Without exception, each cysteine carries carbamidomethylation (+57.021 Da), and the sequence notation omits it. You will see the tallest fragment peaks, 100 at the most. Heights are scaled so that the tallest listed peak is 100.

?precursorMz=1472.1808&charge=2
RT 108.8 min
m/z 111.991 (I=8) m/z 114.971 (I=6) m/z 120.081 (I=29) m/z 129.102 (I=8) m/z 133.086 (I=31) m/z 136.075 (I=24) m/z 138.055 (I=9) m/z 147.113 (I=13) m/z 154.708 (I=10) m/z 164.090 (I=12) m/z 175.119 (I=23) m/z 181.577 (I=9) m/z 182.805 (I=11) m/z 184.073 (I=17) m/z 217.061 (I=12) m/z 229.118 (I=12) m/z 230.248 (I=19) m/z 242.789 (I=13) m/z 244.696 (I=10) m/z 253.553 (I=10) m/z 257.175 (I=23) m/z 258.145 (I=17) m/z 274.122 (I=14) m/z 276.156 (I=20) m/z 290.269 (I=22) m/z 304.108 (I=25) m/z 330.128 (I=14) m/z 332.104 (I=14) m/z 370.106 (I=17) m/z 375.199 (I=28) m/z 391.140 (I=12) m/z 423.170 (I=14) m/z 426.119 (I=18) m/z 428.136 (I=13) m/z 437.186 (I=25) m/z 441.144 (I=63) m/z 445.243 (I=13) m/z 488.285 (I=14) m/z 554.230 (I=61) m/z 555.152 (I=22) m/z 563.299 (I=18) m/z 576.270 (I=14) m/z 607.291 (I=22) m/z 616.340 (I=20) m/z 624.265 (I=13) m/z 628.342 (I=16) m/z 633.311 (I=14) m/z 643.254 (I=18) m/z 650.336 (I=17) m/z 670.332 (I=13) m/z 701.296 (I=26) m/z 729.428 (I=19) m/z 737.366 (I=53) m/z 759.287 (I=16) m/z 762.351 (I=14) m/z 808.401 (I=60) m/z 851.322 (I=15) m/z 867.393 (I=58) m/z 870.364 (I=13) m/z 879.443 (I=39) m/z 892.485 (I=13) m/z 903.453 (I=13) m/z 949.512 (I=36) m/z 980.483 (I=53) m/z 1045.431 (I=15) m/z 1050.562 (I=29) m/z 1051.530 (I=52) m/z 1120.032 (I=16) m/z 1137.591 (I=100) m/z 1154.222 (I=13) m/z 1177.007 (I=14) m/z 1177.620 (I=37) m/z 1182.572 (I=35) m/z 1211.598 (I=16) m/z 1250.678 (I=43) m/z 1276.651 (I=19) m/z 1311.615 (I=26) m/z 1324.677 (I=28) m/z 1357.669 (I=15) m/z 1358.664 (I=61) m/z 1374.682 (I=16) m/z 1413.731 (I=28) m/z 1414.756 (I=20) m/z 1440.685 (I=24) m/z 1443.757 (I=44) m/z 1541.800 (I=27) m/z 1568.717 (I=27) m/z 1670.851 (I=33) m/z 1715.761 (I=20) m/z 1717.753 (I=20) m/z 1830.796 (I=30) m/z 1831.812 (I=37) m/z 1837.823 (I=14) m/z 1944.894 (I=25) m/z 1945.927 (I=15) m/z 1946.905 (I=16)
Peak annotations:
immonium F: 120.081
immonium Y: 136.075
y1: 175.119
internal-EEA: 330.128
y3: 375.199
y4: 488.285
y5: 616.340
b5: 624.265
y6: 729.428
y7: 892.485
y8: 949.512
y9: 1050.562
y10: 1137.591
y11: 1250.678
y12: 1413.731
y13: 1541.800
y14: 1670.851
Leading candidate: FFEEAFQQDMEQYLSTGYLQIAER
Confidence in the match: very high
Molecular formula: C133H191N31O43S | Theoretical neutral mass: 2942.3433 Da | Error: +1.3 ppm | Share of listed intensity explained: 22% | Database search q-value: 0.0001 | Source protein: Dysbindin (Dtnbp1, Q91WZ8) | Species: Mus musculus | Precursor neutral mass: 2942.347 Da

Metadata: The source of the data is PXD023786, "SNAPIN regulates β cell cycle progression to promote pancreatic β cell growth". The origin of the sample is Mus musculus. Conditions of this sample: strain: Min6; material: pancreatic beta cell line cells; treatment: anti-Flag pull-down; extract: Flag immunoprecipitation eluate. The digesting enzyme was trypsin. Acquisition details: instrument Orbitrap Fusion Lumos, fragmentation HCD.